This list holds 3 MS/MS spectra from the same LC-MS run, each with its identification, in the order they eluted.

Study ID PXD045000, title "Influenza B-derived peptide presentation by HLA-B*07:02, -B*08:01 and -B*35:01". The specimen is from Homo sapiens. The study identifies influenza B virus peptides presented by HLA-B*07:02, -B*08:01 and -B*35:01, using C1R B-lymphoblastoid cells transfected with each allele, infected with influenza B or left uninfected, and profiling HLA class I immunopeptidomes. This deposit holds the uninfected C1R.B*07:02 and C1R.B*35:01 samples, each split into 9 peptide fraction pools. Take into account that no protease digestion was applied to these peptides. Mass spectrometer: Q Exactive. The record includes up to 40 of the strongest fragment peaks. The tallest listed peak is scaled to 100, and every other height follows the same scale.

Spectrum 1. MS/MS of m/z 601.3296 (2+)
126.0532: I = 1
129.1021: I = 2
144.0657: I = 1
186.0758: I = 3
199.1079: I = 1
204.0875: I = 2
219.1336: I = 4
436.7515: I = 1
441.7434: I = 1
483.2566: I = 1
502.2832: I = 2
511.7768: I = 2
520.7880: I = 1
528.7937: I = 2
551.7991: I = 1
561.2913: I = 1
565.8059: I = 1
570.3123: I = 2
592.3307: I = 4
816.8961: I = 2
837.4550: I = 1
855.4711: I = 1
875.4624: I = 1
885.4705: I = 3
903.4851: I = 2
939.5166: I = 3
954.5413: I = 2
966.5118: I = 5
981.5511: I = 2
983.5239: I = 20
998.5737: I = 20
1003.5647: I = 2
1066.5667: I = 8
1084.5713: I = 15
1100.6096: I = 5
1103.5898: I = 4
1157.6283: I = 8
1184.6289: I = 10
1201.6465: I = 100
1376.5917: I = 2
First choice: TPKRPSTSQTV (prob. 0.99)
Mods: none
Error: -1.3 ppm
Peaks accounted for:
  199.11 b2+
  219.13 y2+
  483.26 b9-H2O++
  502.28 y9++
  592.33 precursor-H2O++
  837.46 b8-H2O+
  855.47 b8+
  875.46 y8+
  966.51 b9-NH3+
  983.52 b9+
  1003.56 y9+
  1066.57 b10-H2O+
  1084.57 b10+
  1100.61 y10+

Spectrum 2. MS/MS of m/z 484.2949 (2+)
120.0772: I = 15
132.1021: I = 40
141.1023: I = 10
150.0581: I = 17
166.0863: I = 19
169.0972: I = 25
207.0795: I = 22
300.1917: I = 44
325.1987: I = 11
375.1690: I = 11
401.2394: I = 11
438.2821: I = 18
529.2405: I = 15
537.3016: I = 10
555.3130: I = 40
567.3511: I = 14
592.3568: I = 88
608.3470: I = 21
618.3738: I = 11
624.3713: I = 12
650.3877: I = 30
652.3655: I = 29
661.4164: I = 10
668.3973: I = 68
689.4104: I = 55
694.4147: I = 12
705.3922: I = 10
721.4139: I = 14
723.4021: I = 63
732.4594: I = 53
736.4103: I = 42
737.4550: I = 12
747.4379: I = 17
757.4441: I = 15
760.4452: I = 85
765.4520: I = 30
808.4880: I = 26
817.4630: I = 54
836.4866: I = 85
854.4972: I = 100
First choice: IPKEVTPAL (prob. 0.99)
Mods: none
Error: +0.3 ppm
Peaks accounted for:
  132.10 y1+
  300.19 y3+
  401.24 y4+
  555.31 internal PKEVT
  567.35 b5+
  650.39 b6-H2O+
  652.37 internal PKEVTP
  668.40 b6+
  737.46 a7+
  747.44 b7-H2O+
  757.44 y7+
  765.45 b7+
  808.49 a8+
  836.49 b8+
  854.50 y8+

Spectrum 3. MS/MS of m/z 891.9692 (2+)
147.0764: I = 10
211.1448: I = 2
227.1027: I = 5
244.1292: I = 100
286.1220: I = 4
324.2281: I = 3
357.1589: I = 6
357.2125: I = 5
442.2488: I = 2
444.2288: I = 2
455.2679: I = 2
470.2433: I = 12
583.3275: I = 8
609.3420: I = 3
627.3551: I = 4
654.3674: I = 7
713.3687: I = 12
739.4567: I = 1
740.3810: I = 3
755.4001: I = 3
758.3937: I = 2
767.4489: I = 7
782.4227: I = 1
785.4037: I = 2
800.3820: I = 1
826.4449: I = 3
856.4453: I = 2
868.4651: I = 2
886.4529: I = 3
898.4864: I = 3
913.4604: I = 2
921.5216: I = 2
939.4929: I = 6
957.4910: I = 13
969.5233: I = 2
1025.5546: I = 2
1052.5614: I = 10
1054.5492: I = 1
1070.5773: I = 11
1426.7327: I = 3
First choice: MATPLLMQALPMGALPQ (prob. 0.99)
Mods: none
Error: -0.2 ppm
Peaks accounted for:
  147.08 y1+
  211.14 internal PL
  227.10 y2-NH3+
  244.13 y2+
  286.12 b3-H2O+
  324.23 internal PLL
  357.16 internal PMGA
  357.21 y3+
  444.23 internal LMQA
  455.27 internal PLLM
  470.24 internal PMGAL
  583.33 internal PLLMQ
  609.34 b6-H2O+
  627.36 b6+
  654.37 internal PLLMQA
  713.37 y7+
  740.38 b7-H2O+
  758.39 b7+
  826.44 y8+
  886.45 b8+
  939.49 b9-H2O+
  957.49 b9+
  1025.55 y10+
  1052.56 b10-H2O+
  1070.58 b10+
  1426.73 b14+